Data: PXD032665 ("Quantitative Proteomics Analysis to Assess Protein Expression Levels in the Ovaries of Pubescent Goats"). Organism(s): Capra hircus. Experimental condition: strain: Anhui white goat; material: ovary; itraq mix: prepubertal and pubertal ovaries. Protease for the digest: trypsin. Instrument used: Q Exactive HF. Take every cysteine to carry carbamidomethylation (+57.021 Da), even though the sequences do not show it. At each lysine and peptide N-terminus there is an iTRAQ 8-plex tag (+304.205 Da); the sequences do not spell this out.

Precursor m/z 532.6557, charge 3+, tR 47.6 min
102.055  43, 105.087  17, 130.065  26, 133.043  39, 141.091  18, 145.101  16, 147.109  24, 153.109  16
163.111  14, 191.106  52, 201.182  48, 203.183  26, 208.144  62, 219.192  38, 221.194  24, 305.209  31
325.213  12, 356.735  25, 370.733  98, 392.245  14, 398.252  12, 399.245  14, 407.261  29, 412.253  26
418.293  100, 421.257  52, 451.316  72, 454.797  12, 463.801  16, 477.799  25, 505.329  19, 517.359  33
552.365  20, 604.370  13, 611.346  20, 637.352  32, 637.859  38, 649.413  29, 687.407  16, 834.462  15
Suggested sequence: LWTEIPTK
Est. probability: 0.99
Modifications: only the fixed ones
Monoisotopic mass: 1594.9544 Da
Intensity explained: 28%
Measured neutral mass: 1594.945 Da
Stretches of unproven order: T3-E4
Peak labels:
451.316 → y(1)
552.365 → y(2)
649.413 → y(3)
325.213 → y(3)++
418.293 → b(1)
604.370 → b(2)
834.462 → b(4)
687.407 → b(3)-H2O
102.055 → imm E
305.209 → cleaved tag